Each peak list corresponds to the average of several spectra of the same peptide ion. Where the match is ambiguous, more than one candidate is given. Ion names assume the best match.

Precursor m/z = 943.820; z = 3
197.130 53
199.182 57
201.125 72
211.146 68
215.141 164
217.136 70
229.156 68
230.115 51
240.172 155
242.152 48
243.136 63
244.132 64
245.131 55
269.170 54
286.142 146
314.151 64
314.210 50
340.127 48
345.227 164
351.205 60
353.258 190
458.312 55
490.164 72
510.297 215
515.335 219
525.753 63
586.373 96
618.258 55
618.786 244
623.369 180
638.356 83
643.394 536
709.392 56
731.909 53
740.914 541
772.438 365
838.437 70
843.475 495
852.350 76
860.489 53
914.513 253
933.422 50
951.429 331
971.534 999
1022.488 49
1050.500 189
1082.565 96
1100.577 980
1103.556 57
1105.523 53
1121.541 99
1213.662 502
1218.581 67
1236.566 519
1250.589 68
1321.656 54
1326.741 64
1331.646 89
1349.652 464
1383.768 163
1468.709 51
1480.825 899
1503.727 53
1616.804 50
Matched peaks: y3+ (345.227); y4+ (458.312); y5+ (515.335); y6+ (586.373); y7+ (643.394); y8+ (772.438); y9+ (843.475); y10+ (914.513); y11+ (971.534); y12+ (1100.577); y13+ (1213.662); y14+ (1326.741); y15+ (1383.768); y16+ (1480.825); y16++ (740.914); b4+ (490.164); b5+ (618.258); b8+ (951.429); b9+ (1050.500); b9++ (525.753); b10+ (1121.541); b11+ (1236.566); b11++ (618.786); b12+ (1349.652); b14+ (1503.727); b15+ (1616.804); y12-H2O+ (1082.565); y16-H2O++ (731.909); b8-H2O+ (933.422); b12-H2O+ (1331.646); a12+ (1321.656); int(IP) (211.146); int(IE-CO) (215.141); int(AGL) (242.152); int(IE) (243.136); int(VAD) (286.142); int(PGLIE) (510.297)
Assignment: MDNEKSFVVADIPGLIEGAAEGAGLGIR
Posterior probability: 99%
Molecular formula: C123H201N33O41S
Monoisotopic mass: 2828.4378 Da
Share of listed intensity explained: 83%
Backbone bonds with an ion: 20 of 27

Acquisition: organism=Escherichia coli. Fragmentation = HCD.